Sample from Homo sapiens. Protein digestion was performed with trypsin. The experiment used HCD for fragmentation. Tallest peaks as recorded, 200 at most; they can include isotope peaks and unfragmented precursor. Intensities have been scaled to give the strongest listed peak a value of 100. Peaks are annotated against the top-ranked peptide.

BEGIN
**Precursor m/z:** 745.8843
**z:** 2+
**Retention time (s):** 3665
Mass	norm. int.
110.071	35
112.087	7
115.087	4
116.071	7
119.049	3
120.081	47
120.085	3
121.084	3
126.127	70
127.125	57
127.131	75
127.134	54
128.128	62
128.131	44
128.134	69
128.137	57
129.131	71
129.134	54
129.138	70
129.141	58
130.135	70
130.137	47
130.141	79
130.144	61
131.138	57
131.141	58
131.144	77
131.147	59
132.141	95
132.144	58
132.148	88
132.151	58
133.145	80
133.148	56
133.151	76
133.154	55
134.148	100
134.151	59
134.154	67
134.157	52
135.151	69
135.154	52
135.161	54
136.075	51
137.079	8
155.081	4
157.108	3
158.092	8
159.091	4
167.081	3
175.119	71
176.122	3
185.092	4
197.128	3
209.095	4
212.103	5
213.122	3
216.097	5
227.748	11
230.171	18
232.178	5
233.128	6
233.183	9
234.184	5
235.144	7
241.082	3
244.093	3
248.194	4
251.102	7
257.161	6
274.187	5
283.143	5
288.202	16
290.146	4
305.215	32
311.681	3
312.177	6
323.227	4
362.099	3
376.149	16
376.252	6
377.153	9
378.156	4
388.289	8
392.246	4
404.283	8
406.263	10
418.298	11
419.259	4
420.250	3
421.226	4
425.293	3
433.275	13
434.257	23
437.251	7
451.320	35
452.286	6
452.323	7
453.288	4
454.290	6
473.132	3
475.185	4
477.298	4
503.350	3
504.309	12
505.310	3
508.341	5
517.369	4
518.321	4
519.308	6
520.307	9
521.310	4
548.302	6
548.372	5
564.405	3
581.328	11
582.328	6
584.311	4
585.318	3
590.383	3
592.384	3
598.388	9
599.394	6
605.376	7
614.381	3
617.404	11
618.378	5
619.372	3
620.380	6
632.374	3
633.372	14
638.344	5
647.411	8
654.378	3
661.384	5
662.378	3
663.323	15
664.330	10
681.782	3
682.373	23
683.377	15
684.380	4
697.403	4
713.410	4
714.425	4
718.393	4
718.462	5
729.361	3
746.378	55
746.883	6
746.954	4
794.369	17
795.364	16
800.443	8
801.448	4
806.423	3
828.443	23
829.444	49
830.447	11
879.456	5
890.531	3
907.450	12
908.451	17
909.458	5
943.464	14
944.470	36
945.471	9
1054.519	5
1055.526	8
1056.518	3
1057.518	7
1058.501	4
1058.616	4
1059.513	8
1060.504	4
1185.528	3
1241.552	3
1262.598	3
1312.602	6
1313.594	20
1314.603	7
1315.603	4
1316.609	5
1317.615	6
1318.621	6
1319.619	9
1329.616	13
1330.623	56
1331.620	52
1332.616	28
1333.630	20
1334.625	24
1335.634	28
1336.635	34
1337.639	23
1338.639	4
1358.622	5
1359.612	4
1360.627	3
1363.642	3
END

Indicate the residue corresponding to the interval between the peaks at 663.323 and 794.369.
Gap: 131.046 | Match: methionine (M) | Residue mass: 131.040

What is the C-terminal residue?
Arginine, written R.

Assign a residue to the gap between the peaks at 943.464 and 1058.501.
That is a gap of 115.037, so it matches aspartate (D) (residue mass 115.027).

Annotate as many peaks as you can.
- 175.12: y1 +R
- 274.19: y2 +V
- 437.25: y3 +Y
- 584.31: y4 +F
- 697.40: y5 +L
- 828.44: y6 +M
- 943.46: y7 +D
- 1058.50: y8 +D
- 433.28: b1 +(+304.21)-Q
- 548.30: b2 +D
- 663.32: b3 +D
- 794.37: b4 +M
- 907.45: b5 +L
- 1054.52: b6 +F
- 157.11: y1-H2O
- 158.09: y1-NH3
- 257.16: y2-NH3
- 520.31: a2
- 879.46: a5
- 362.10: int. DDM
- 475.19: int. DDML
- 112.09: immonium R-NH3
- 120.08: immonium F
- 136.08: immonium Y
- 305.22: cleaved tag
- 126.13: reporter
- 127.13: reporter
- 127.13: reporter
- 127.13: reporter
- 128.13: reporter
- 128.13: reporter
- 128.13: reporter
- 128.14: reporter
- 129.13: reporter
- 129.13: reporter
- 129.14: reporter
- 129.14: reporter
- 130.14: reporter
- 130.14: reporter
- 130.14: reporter
- 130.14: reporter
- 131.14: reporter
- 131.14: reporter
- 131.14: reporter
- 131.15: reporter
- 132.14: reporter
- 132.14: reporter
- 132.15: reporter
- 132.15: reporter
- 133.15: reporter
- 133.15: reporter
- 133.15: reporter
- 133.15: reporter
- 134.15: reporter
- 134.15: reporter
- 134.15: reporter
- 134.16: reporter
- 135.15: reporter
- 135.15: reporter
- 135.16: reporter
- 121.08: immonium F isotope
- 137.08: immonium Y isotope
- 176.12: y1 isotope
- 521.31: a2 isotope
- 664.33: b3 isotope

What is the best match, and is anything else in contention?
(+304.21)-QDDMLFYVR (99%)

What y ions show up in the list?
y1, y2, y3, y4, y5, y6, y7 and y8.

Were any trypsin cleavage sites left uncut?
None present.

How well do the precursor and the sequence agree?
Error in ppm: -1.3 (calculated m/z 745.8853).